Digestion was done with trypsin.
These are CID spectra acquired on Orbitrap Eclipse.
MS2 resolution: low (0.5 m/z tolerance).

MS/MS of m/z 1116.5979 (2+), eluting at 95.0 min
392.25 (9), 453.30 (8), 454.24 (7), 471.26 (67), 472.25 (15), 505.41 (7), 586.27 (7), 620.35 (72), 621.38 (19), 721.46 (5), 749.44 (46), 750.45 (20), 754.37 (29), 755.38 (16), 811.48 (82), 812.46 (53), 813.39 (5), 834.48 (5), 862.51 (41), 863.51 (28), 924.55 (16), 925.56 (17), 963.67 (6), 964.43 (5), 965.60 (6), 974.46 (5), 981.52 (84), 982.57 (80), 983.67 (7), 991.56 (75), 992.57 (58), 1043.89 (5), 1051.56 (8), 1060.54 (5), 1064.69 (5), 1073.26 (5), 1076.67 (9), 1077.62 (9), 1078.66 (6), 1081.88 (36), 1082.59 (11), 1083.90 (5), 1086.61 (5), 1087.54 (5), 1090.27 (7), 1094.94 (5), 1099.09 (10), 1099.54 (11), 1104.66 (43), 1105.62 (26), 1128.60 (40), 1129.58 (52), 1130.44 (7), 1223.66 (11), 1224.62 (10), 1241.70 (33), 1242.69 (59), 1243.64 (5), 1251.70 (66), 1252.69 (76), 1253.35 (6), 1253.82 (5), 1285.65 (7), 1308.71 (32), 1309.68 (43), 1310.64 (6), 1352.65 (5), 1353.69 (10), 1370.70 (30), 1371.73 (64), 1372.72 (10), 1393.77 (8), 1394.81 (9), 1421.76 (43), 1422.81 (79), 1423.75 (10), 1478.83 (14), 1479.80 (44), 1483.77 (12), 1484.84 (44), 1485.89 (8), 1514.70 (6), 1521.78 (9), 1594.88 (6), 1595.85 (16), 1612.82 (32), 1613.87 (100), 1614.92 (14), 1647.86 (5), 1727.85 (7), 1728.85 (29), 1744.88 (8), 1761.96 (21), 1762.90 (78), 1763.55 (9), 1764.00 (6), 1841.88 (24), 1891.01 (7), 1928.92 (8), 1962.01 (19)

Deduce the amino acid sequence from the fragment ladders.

Neutral precursor mass: 2231.181 Da, from m/z 1116.5979 at charge 2+.

y ions in order from the C-terminus, measured from water plus a proton (19.018):
y? 471.26: +452.24 = a gap, left open
y? 586.27: +115.01 = D
y? 754.37: +168.10 = a gap that may be A + P (this step gives no order)
y? 811.48: +57.11 = G
y? 924.55: +113.07 = L/I
y? 981.52: +56.97 = G
y? 1128.60: +147.08 = F
y? 1241.70: +113.10 = L/I
y? 1370.70: +129.00 = E
y? 1483.77: +113.07 = L/I
y? 1612.82: +129.05 = E
y? 1727.85: +115.03 = D
Last y ion to MH+: 504.34 = a gap that may be A + E, or L/I + S, or T + V, after taking off the terminal +304.21 (this step gives no order)

Take a proton (1.007) as the start and read the b series from the N-terminus:
b1 392.25: +391.24 = S with the terminal +304.21
b2 505.41: +113.16 = L/I
b3 620.35: +114.94 = D
b4 749.44: +129.09 = E
b5 862.51: +113.07 = L/I
b6 991.56: +129.05 = E
b7 1104.66: +113.10 = L/I
b8 1251.70: +147.04 = F
b9 1308.71: +57.01 = G
b10 1421.76: +113.05 = L/I
b11 1478.83: +57.07 = G
b? 1761.96: +283.13 = a gap that may be P + W (this step gives no order)
MH+ minus water minus the last b ion: 452.22 = a gap, left open

From these steps alone: (tmtpro)-SLDELELFGLG<gap 168.10>D<gap 452.24>. L is written for L/I.

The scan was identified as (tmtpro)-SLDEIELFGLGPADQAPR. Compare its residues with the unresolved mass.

168.10 Da is PA, whose residues add up to 168.090.
452.24 Da is QAPR, whose residues add up to 452.250.
The peptide's calculated mass is 2231.176 Da.

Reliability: confident, 99%
Matched peaks:
471.26 y4
586.27 y5
754.37 y7
811.48 y8
924.55 y9
981.52 y10
1128.60 y11
1241.70 y12
1370.70 y13
1483.77 y14
1612.82 y15
1727.85 y16
392.25 b1
505.41 b2
620.35 b3
749.44 b4
862.51 b5
991.56 b6
1104.66 b7
1251.70 b8
1308.71 b9
1421.76 b10
1478.83 b11
1761.96 b14
453.30 y4-H2O
1352.65 y13-H2O
1353.69 y13-NH3
1594.88 y15-H2O
1595.85 y15-NH3
1086.61 b7-H2O
1744.88 b14-NH3
721.46 a4
834.48 a5
1076.67 a7
1393.77 a10
1223.66 a8 or y12-H2O
472.25 y4 isotope
750.45 b4 isotope
755.38 y7 isotope
812.46 y8 isotope
863.51 b5 isotope
992.57 b6 isotope
1105.62 b7 isotope